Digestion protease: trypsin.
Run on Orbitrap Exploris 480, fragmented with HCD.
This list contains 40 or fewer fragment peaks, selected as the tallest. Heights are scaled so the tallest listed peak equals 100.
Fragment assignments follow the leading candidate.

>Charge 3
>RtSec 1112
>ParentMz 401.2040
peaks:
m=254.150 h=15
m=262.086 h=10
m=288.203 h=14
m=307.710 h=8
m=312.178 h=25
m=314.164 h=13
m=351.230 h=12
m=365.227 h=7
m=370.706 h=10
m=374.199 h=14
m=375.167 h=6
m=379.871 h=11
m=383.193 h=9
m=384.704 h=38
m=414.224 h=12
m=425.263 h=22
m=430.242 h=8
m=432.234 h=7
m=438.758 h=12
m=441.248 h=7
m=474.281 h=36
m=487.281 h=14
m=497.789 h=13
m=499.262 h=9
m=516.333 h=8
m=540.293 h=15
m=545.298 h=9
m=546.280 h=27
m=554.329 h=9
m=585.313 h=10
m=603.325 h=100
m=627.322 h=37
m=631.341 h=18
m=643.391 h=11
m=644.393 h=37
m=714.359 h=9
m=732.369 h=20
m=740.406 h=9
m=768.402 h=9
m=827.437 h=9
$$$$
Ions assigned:
b2	262.086
y2	312.178
y5^2	314.164
y6^2	370.706
b3	375.167
precursor-64^3	379.871
y7^2	414.224
y3	425.263
y4	540.293
y5	627.322
y6	740.406
y7	827.437
Best hit: M(ox)NLSLSDLHR, probability 0.99
Chemical formula: C49H84N16O17S | Neutral mass: 1200.590 Da | Order not shown by the fragments: M1-N2, H9-R10